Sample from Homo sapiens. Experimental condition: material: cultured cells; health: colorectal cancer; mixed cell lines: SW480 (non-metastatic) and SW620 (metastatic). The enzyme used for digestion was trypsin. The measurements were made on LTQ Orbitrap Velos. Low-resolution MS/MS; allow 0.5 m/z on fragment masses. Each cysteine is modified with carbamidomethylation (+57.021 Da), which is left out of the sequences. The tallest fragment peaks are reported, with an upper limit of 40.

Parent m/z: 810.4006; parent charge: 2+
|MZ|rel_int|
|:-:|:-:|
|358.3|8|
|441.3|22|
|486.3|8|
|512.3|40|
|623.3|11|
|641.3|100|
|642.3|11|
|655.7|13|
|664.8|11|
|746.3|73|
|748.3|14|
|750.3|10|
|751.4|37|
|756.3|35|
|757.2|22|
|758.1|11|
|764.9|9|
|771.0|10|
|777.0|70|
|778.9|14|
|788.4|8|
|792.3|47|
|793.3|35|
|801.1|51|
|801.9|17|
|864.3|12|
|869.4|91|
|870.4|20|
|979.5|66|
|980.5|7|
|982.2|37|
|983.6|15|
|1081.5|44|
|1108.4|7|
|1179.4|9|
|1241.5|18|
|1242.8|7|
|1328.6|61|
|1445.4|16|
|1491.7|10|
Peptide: KYSCVILDEAHER
Confidence in the match: 99%
Formula: C69H110N20O23S
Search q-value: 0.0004
Protein match: ATP-dependent RNA helicase DHX33 (DHX33, Q9H6R0)
Species: Homo sapiens
Residues whose order the peaks leave open: V5-I6, H11-R13
Interpreted peaks: 441.3 y3, 512.3 y4, 641.3 y5, 756.3 y6, 869.4 y7, 1081.5 y9, 1241.5 y10, 1328.6 y11, 664.8 y11^2, 1491.7 y12, 746.3 y12^2, 751.4 b6, 864.3 b7, 979.5 b8, 1108.4 b9, 1179.4 b10, 623.3 y5-H2O, 801.1 precursor-H2O^2, 642.3 y5 M+1, 757.2 y6 M+1, 870.4 y7 M+1, 980.5 b8 M+1